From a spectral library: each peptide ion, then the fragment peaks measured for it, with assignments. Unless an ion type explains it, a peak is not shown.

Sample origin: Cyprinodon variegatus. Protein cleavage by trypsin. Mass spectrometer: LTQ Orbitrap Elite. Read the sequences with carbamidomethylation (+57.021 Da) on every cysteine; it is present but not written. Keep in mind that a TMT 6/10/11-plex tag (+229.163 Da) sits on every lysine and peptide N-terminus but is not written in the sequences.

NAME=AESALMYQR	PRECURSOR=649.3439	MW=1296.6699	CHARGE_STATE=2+
ProductMz|rel. int.|ion
588.3191|1.00|b4
701.4027|0.92|b5
1297.6770|0.65|parent
175.1190|0.52|y1
230.1702|0.45|tag ion
136.0759|0.44|immonium Y
832.4453|0.41|b6
868.4346|0.28|y7
517.2814|0.24|b3
673.4084|0.18|a5
560.3225|0.18|a4
273.2127|0.13|a1
430.2505|0.13|b2
286.1508|0.12|y2-NH3
301.2074|0.12|b1
104.0529|0.11|immonium M
466.2410|0.10|y3
288.1196|0.09|ESA internal
272.1609|0.09|SAL internal
402.2558|0.08|a2
997.4817|0.08|y8
158.0931|0.07|y1-NH3
449.2150|0.07|y3-NH3
597.2819|0.07|y4
101.0711|0.06|immonium Q
401.2042|0.05|ESAL internal
303.1790|0.05|y2
710.3639|0.05|y5
489.2873|0.05|a3
112.0871|0.04|immonium R-NH3
Match probability: 99%